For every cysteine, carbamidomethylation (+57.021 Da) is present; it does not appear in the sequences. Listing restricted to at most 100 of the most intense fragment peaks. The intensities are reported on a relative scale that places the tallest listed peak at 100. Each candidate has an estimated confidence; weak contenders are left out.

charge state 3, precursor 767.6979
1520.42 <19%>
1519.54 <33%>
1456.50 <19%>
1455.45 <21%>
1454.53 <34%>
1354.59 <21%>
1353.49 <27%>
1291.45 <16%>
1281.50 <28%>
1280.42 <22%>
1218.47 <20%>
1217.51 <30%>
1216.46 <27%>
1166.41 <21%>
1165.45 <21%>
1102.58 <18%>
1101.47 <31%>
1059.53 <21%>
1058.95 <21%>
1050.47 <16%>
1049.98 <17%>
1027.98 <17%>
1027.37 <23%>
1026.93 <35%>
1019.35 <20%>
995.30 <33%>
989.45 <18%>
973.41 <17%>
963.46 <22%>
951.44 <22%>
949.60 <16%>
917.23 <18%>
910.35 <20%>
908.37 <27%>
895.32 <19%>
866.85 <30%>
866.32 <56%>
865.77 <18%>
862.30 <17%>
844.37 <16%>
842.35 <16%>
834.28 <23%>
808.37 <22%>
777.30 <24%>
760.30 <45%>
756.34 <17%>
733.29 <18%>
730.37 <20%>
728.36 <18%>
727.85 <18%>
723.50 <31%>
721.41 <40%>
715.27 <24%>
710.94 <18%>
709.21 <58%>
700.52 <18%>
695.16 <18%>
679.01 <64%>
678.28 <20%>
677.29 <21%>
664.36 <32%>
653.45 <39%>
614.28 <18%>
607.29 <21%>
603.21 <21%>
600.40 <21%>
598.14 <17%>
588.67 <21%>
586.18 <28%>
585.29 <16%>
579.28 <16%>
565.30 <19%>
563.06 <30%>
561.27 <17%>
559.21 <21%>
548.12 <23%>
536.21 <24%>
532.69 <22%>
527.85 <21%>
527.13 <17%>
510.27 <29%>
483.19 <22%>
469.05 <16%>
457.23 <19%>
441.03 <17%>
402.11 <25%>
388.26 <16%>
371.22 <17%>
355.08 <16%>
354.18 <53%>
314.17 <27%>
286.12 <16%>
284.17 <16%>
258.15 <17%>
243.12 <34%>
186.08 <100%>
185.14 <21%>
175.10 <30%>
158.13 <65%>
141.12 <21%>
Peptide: NAGASGIIVTHDQEEAM[+15.9949]AISDR - very strong, 99%
Mods: oxidation on M17
Molecular formula: C93H153N29O37S
Theoretical neutral mass: 2300.0703 Da
From protein: ABC-type quaternary amine transporter (Tery_3222, Q10ZI4)
Taxon: Trichodesmium erythraeum
Measured neutral mass: 2300.072 Da
Peak assignments: a2 158.13, y1 175.10, b2 186.08, b3 243.12, b4 314.17, y5 561.27, y12++ 709.21, y13++ 760.30, y15++ 866.32, y8 908.37, y17++ 951.44, y9-H2O 1019.35, y20++ 1058.95, y10 1165.45, y11 1280.42

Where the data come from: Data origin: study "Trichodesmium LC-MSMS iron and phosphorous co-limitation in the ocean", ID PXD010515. Organism of origin: Trichodesmium erythraeum IMS101. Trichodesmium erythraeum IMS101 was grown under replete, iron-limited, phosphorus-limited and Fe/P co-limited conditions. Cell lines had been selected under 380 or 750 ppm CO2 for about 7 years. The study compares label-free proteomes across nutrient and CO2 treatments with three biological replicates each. Conditions of this sample: strain: IMS101. The peptides come from proteins digested with trypsin. Instrument for these spectra: Orbitrap Fusion. Fragment masses are of low resolution, good to about 0.5 m/z.